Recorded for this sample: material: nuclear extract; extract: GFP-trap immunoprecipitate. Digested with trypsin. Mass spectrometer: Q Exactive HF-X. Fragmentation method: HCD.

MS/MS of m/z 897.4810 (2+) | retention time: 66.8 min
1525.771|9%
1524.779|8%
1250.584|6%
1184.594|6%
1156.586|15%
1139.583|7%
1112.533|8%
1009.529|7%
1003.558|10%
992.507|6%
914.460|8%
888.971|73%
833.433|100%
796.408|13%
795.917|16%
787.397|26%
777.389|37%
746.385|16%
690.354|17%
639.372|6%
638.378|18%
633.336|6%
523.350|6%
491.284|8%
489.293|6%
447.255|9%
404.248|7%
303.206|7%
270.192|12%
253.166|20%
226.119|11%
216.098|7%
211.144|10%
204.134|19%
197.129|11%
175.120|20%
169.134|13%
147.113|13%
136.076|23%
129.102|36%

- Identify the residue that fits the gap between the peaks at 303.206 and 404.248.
  Measured gap 101.042 versus residue mass 101.048: a match to threonine (T).

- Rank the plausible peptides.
  IRPRDLEEFFSTVGK, 99%

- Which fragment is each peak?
  129.102 is y1-H2O; 147.113 is y1; 204.134 is y2; 253.166 is b2-NH3; 270.192 is b2; 303.206 is y3; 404.248 is y4; 491.284 is y5; 523.350 is b4; 638.378 is b5; 746.385 is b12++; 787.397 is b13-NH3++; 795.917 is b13++; 888.971 is precursor-NH3++; 914.460 is y8; 992.507 is b8-NH3; 1009.529 is b8; 1139.583 is b9-NH3; 1156.586 is y10; 1524.779 is y13; 1525.771 is y13 iso1